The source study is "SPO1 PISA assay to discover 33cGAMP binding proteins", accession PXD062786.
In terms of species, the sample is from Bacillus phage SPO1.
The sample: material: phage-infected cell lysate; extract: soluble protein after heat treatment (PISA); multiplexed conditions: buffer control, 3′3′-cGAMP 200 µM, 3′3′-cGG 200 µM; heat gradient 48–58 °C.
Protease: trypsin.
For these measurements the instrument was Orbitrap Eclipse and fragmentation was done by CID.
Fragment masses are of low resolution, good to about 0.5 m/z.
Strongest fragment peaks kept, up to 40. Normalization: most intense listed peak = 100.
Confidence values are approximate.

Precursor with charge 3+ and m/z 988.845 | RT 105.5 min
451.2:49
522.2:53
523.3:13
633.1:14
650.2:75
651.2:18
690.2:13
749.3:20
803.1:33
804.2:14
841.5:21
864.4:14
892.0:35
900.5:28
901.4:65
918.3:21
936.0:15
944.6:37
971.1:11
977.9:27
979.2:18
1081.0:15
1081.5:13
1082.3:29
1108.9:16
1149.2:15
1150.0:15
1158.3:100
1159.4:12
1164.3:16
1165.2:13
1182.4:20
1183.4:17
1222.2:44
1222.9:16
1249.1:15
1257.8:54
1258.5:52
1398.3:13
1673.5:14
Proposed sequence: (+304.21)-QSGIIDYTTNM(+15.99)QQSVNDVQAK(+304.21) [confident, 99%]
Mods: a TMTpro tag on the N-terminus, oxidation on M11 and a TMTpro tag on K21 | Formula: C113[13C]14H208N30[15N]4O44S | Bond coverage: 13 of 20 | Stretches of unproven order: Q1-S2, G3-I4, Y7-T8, N10-Q13, V15-N16
Peaks accounted for:
ion	m/z
y1	451.2
y2	522.2
y2 iso1	523.3
y3-NH3	633.1
y3	650.2
y3 iso1	651.2
b4	690.2
y4	749.3
b5	803.1
b5 iso1	804.2
y12++	841.5
y5	864.4
y13++	892.0
b13++	901.4
b6	918.3
b14++	944.6
y16++	1081.5
b17++	1108.9
b18++	1158.3
y8 or b8-H2O	1164.3
b8	1182.4
b8 iso1	1183.4
b19++	1222.2
y19++	1222.9
b20++	1257.8